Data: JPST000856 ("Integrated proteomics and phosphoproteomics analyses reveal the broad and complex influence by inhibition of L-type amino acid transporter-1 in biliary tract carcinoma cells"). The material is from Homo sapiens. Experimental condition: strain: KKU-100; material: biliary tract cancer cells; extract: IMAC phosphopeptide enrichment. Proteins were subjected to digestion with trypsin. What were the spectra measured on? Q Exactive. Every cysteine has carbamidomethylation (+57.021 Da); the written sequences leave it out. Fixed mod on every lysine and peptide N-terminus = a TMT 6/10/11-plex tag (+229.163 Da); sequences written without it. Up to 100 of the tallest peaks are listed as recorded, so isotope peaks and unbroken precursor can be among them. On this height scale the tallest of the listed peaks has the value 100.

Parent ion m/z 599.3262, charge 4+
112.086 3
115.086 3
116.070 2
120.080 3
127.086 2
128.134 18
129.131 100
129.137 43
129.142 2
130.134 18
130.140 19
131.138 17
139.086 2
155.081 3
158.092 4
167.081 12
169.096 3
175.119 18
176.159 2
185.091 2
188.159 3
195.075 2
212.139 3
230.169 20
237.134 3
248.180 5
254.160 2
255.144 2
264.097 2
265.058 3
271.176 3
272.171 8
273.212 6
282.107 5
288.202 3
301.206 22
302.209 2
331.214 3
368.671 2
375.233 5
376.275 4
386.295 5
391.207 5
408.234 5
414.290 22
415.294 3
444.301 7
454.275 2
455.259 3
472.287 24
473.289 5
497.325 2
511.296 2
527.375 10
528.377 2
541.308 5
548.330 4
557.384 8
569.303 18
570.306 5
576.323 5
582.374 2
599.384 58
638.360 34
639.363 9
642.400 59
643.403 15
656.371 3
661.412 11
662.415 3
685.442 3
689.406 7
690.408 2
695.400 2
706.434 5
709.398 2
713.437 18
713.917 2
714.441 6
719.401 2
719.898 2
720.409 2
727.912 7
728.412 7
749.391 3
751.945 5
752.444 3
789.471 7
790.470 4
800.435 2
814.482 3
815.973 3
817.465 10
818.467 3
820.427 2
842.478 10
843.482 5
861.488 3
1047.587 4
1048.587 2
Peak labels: y(1) +R = 175.119, y(2) +I = 288.202, y(3) +S = 375.233, y(4) +P = 472.287, y(6)^2 +PS[+79.9663] = 368.671, b(1) +A = 301.206, b(2) +I = 414.290, b(3) +L = 527.375, b(4) +D = 642.400, b(5) +A = 713.437, b(6) +E = 842.478, b(12)^2 = 709.398, y(1)-NH3 = 158.092, y(2)-NH3 = 271.176, y(4)-H2O = 454.275, y(4)-NH3 = 455.259, y(5)-H3PO4 = 541.308, y(6)-H3PO4 = 638.360, y(10)-H3PO4 = 1047.587, y(14)-H3PO4^2 = 727.912, a(1) = 273.212, a(2) = 386.295, a(5) = 685.442, a(6) = 814.482, int. PG-CO = 127.086, int. PG = 155.081, int. PS-H2O = 167.081, int. PA = 169.096, int. PS = 185.091, int. PR = 254.160, int. PS[+79.9663] = 265.058, int. PGPR = 408.234, int. PGPRPA = 576.323, imm(R-NH3) = 112.086, tag ion = 230.169, tag reporter = 128.134, tag reporter = 129.131, tag reporter = 129.137, tag reporter = 129.142, tag reporter = 130.134, tag reporter = 130.140, tag reporter = 131.138, b(1) 13C = 302.209, b(2) 13C = 415.294, y(4) 13C = 473.289, b(3) 13C = 528.377, y(6)-H3PO4 13C = 639.363, b(4) 13C = 643.403, b(5) 13C = 714.441, y(14)-H3PO4^2 13C = 728.412, b(6) 13C = 843.482, y(10)-H3PO4 13C = 1048.587
Suggested sequence: AILDAEPGPRPALQPS[+79.9663]PSIR (confidence 99%)
Error: +3.6 ppm; Intensity explained: 71%; Source protein: TBC1 domain family member 10A (TBC1D10A, Q9BXI6); Residues whose order the peaks leave open: P7-A12, L13-Q14, P15-S16